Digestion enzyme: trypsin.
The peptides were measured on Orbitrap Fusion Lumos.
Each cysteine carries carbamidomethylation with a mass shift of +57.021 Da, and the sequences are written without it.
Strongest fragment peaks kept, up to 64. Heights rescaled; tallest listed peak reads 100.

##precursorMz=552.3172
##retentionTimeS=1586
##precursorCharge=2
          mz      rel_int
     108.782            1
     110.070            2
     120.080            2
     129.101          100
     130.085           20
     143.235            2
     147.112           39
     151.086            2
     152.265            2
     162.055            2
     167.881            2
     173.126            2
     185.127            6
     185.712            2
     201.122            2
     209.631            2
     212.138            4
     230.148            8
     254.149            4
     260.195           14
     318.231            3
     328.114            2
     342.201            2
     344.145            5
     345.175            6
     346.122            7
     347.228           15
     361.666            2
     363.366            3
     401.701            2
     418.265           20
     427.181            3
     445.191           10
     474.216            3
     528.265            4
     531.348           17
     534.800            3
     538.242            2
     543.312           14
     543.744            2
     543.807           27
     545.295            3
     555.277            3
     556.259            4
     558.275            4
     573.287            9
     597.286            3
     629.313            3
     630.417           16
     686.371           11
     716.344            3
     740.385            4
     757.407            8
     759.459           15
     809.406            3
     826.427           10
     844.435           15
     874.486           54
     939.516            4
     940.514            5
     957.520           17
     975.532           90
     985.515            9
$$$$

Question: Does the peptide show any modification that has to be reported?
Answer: No, nothing to report.

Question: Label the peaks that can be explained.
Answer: 129.10 -> y1-H2O+ | 130.09 -> y1-NH3+ | 147.11 -> y1+ | 173.13 -> internal SL-CO | 185.13 -> internal IA | 201.12 -> internal SL | 212.14 -> b2-H2O+ | 230.15 -> b2+ | 260.20 -> y2+ | 328.11 -> internal TDE-H2O | 342.20 -> internal EVI | 344.15 -> internal DEV | 345.18 -> b3+ | 346.12 -> internal TDE | 347.23 -> y3+ | 418.27 -> y4+ | 445.19 -> internal TDEV | 474.22 -> b4+ | 531.35 -> y5+ | 543.31 -> p-H2O++ | 543.81 -> p-NH3++ | 555.28 -> b5-H2O+ | 556.26 -> b5-NH3+ | 573.29 -> b5+ | 630.42 -> y6+ | 686.37 -> b6+ | 740.39 -> b7-NH3+ | 757.41 -> b7+ | 759.46 -> y7+ | 826.43 -> b8-H2O+ | 844.44 -> b8+ | 874.49 -> y8+ | 939.52 -> b9-H2O+ | 940.51 -> b9-H2O+ isotope | 957.52 -> b9+ | 975.53 -> y9+

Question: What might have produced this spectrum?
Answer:
1. KTDEVIASLK, 99%

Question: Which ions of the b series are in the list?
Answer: b2, b3, b4, b5, b6, b7, b8 and b9.